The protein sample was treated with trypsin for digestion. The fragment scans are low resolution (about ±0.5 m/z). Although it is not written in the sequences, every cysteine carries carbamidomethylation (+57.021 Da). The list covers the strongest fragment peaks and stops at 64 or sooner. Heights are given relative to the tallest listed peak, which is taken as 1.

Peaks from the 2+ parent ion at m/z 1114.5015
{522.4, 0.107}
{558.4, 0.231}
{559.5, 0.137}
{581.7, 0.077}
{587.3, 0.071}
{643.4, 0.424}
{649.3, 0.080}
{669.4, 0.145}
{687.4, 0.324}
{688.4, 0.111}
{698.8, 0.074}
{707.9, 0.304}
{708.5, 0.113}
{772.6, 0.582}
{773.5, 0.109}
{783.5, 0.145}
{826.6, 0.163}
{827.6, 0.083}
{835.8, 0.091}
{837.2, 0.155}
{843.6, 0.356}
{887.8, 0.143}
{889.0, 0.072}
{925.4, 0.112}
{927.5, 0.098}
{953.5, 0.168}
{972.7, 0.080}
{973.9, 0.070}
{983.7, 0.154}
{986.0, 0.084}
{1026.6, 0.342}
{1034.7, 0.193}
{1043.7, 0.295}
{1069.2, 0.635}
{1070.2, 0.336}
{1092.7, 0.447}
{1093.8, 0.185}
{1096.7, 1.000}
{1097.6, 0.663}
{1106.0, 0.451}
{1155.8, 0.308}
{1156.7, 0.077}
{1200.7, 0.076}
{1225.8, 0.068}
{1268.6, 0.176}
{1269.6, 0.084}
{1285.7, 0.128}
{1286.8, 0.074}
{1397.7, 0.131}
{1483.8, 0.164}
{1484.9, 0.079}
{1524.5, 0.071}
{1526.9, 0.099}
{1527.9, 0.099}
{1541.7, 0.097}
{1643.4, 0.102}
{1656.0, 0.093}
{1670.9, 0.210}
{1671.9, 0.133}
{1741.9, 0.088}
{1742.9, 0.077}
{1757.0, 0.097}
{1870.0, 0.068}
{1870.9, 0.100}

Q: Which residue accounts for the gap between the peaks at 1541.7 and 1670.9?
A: Gap of 129.2 observed, consistent with residue mass 129.0 for glutamate (E).

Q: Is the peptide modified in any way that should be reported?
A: The answer is no.

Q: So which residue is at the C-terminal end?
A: Arginine (R)

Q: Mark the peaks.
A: y13++ = 772.6, precursor-H2O++ = 1106.0, y11++ = 643.4, y7 = 843.6, y9-NH3 = 1026.6, y6 = 687.4, y12++ = 707.9, y9 = 1043.7, y5 = 558.4, b13 = 1670.9, y17++ = 1034.7, y7-NH3 = 826.6, y14++ = 837.2, y6-H2O = 669.4, y15++ = 887.8, b13 13C = 1671.9, y12-NH3 = 1397.7, y11 = 1285.7, b7-H2O = 925.4, y6 13C = 688.4, y9++ = 522.4, y13-NH3 = 1526.9, y13-NH3 13C = 1527.9, y15-NH3 = 1757.0, b12 = 1541.7, y7-NH3 13C = 827.6, y8 = 972.7, y11 13C = 1286.8, b15 = 1870.0

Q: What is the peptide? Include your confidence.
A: CYMTEEELEAEREAQIAR - 99%

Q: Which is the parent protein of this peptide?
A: Glutamate--tRNA ligase (gltX, A6QEI0), residues 108 to 125.

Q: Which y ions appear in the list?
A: y5, y6, y7, y8, y9, y11, y12, y13, y14, y15 and y17.

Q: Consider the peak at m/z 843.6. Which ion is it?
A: m/z 843.6 is identified as y7, representing the last 7 residues (REAQIAR), charge 1+.

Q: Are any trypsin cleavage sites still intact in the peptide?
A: The peptide has 1, after R12.